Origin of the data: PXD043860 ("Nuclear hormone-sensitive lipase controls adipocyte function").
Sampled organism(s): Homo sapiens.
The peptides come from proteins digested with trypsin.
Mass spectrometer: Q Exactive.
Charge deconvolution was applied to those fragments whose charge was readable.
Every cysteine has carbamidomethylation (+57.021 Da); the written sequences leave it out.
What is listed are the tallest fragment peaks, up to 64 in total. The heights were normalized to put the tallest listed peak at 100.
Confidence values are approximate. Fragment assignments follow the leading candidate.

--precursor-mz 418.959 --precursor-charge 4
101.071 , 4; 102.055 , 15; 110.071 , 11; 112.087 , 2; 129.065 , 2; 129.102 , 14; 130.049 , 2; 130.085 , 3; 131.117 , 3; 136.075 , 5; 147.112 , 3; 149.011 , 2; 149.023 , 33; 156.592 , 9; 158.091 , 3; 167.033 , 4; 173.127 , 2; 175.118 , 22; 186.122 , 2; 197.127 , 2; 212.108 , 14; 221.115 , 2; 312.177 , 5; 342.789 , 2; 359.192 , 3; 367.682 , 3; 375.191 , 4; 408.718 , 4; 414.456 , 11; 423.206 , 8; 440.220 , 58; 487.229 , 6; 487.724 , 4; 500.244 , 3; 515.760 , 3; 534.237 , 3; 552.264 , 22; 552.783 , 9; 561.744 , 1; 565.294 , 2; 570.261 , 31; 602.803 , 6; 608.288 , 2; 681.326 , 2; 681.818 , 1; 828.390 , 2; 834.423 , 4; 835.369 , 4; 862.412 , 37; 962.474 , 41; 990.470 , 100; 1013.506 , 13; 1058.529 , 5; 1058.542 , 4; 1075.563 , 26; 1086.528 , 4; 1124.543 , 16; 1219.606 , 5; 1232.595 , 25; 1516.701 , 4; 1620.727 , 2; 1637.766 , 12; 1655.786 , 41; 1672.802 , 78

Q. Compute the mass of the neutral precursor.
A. Neutral mass: 1671.807 Da; formula: (m/z − 1.00728) × 4.

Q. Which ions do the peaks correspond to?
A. 175.118 -> y1 +R | 312.177 -> y2 +H | 156.592 -> y2++ | 221.115 -> y3++ +E | 570.261 -> y4 +E | 367.682 -> b5++ | 862.412 -> b6 +Q | 990.470 -> b7 +Q | 1232.595 -> b9 +IE | 681.326 -> b10++ +E | 158.091 -> y1-NH3 | 423.206 -> y3-H2O | 212.108 -> y3-H2O++ | 487.229 -> b7-NH3++ | 1086.528 -> b8-NH3 | 608.288 -> b9-NH3++ | 834.423 -> a6 | 962.474 -> a7 | 414.456 -> p-H2O++++ | 1672.802 -> p | 101.071 -> Imm-Q | 102.055 -> Imm-E | 110.071 -> Imm-H | 112.087 -> Imm-R-NH3 | 136.075 -> Imm-Y

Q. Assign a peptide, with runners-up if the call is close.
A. YREREQQIEEHR, very high

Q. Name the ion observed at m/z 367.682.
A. m/z 367.682 = b5++; the first 5 residues (YRERE), charge 2+.